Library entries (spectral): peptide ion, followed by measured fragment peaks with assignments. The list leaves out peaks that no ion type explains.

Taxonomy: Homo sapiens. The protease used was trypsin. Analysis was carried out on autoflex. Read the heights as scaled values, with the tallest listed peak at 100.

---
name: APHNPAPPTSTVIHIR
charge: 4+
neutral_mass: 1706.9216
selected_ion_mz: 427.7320
msms:
  926.547: 100  # y8
  825.494: 95  # y7
  420.198: 49  # b4
  538.348: 29  # y4
  517.254: 23  # b5
  446.211: 21  # int(PHNP)
  738.450: 21  # y6
  637.406: 20  # y5
  288.143: 19  # b3-H2O
  1023.595: 17  # y9
  560.817: 15  # y10^2+
  1006.578: 14  # y9-NH3
  383.189: 14  # b8-NH3^2+
  210.600: 13  # b4^2+
Posterior probability: 99%

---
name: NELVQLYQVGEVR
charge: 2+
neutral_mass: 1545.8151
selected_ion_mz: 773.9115
msms:
  1091.584: 100  # y9
  850.438: 81  # y7
  697.389: 44  # b6
  964.530: 41  # y8 13C
  357.172: 40  # b3
  963.531: 37  # y8
  1190.663: 36  # y10
  687.386: 29  # y6
  1144.622: 26  # b10
  456.244: 24  # b4
  567.280: 24  # b5-NH3
  244.092: 18  # b2
  680.353: 17  # b6-NH3
Posterior probability: 99%